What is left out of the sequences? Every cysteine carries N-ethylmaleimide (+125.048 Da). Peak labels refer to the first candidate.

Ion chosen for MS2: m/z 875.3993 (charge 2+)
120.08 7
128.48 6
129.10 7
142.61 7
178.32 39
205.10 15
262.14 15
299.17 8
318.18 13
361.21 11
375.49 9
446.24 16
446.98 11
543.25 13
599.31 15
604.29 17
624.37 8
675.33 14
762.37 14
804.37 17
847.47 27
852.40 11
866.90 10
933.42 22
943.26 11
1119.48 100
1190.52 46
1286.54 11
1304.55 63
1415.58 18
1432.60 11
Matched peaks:
y2	262.14
y3	361.21
y6	604.29
y7	675.33
y8	804.37
y9	933.42
y11	1119.48
y12	1190.52
y13	1304.55
y14	1432.60
b2	205.10
b3	318.18
b4	446.24
y1-H2O	129.10
y13-H2O	1286.54
y14-NH3	1415.58
b5-NH3	543.25
p-NH3²⁺	866.90
imm F	120.08
Rank 1: FGLQNAGEEEAGGEVDK
Probability: 0.99
Theoretical neutral mass: 1748.7853 Da
Share of listed intensity explained: 72%
Bond coverage: 11 of 16
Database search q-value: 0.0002
Order not fixed by the main ion series: F1-G2, G7-E8, G12-E14, D16-K17

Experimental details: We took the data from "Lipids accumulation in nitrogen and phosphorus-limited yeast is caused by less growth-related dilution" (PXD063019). Organisms in this study: Yarrowia lipolytica and Rhodotorula toruloides. Conditions of this sample: strain: IFO0880; material: cells; method: label-free data-dependent acquisition, Orbitrap Fusion Lumos. Proteolysis: trypsin. Acquired with HCD fragmentation.